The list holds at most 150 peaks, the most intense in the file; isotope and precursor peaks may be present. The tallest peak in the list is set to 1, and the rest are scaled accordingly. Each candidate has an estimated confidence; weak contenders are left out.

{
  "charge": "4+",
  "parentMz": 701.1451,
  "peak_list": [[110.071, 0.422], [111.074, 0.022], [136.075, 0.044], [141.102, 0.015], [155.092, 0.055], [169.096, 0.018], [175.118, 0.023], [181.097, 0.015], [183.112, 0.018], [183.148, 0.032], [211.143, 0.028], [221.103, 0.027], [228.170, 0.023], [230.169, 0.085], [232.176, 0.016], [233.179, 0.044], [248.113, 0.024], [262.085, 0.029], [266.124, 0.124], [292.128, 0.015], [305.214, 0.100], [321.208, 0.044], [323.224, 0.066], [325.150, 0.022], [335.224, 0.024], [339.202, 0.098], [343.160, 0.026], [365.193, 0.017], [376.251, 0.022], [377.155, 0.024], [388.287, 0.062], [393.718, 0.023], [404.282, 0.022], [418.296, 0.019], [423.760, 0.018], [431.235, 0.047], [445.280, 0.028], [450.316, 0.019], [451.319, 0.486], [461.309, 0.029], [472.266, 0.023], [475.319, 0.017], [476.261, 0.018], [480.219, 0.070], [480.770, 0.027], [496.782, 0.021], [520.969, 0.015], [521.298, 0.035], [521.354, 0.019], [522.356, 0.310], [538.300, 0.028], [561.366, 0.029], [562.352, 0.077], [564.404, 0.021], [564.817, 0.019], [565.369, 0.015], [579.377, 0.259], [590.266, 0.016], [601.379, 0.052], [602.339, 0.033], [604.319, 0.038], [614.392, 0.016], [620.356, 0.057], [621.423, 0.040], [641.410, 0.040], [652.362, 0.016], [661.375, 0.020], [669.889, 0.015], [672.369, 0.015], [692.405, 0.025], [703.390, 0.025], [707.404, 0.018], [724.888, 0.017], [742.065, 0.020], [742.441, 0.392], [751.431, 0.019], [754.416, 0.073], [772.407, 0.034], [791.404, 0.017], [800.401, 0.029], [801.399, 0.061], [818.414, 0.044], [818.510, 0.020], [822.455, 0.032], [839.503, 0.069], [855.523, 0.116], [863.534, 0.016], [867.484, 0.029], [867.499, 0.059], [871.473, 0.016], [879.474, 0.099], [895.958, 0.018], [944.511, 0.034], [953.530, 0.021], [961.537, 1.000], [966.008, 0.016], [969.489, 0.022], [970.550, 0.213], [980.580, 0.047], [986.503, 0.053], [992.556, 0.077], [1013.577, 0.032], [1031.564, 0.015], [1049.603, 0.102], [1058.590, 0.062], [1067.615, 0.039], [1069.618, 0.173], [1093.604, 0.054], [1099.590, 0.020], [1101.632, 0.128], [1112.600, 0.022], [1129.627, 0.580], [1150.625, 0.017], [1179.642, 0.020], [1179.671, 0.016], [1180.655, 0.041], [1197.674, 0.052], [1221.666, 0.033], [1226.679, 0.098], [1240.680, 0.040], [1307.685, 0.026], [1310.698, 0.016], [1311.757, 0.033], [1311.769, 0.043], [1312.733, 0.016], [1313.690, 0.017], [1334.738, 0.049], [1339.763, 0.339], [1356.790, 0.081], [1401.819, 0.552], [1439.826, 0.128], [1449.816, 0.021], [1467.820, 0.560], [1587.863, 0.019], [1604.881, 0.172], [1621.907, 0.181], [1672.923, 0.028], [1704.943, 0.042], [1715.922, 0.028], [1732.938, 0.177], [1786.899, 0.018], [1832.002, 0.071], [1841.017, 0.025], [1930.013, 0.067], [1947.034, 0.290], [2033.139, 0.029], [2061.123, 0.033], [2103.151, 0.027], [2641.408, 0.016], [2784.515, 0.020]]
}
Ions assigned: 110.071: imm(H), 111.074: imm(H) 13C, 136.075: imm(Y), 141.102: internal PA-CO, 169.096: internal PA, 183.148: internal PL-CO, 211.143: internal PL, 266.124: internal QH, 292.128: internal YQ, 305.214: cleaved tag, 339.202: internal PLQ, 343.160: internal QVD, 365.193: internal HQV, 423.760: b5++, 451.319: y1+, 472.266: b6-H2O++, 476.261: internal PLQH, 480.219: internal HQVD, 561.366: y2-H2O+, 562.352: y2-NH3+, 579.377: y2+, 604.319: internal PLQHQ, 614.392: b3-NH3+, 661.375: b10-H2O++, 703.390: internal PLQHQV, 742.441: y3+, 855.523: y4+, 944.511: b6-NH3+, 953.530: y5-NH3+, 961.537: b6+, 970.550: y5+, 1058.590: b7+, 1069.618: y6+, 1101.632: a8+, 1112.600: b8-NH3+, 1129.627: b8+, 1179.671: y7-H2O+, 1180.655: y7-NH3+, 1197.674: y7+, 1226.679: b9+, 1311.769: a10+, 1334.738: y8+, 1339.763: b10+, 1439.826: a11+, 1449.816: b11-H2O+, 1467.820: b11+, 1587.863: b12-NH3+, 1604.881: b12+, 1672.923: y11+, 1704.943: a13+, 1715.922: b13-NH3+, 1732.938: b13+, 1832.002: b14+, 1841.017: y13+, 1930.013: b15-NH3+, 1947.034: b15+
Candidate sequences: {"(+304.21)-RLGQSDPAPLQHQVDIYQK(+304.21)": "99%"}
Theoretical neutral mass: 2800.5481 Da
Error: +1.1 ppm
Bonds covered: 14 of 18
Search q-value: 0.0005
Observed mass: 2800.551 Da
Residues the ladder does not order: R1-S5

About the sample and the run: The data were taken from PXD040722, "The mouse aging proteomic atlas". Organism(s): Mus musculus. Protein cleavage by trypsin. Data acquired on Orbitrap Fusion Lumos.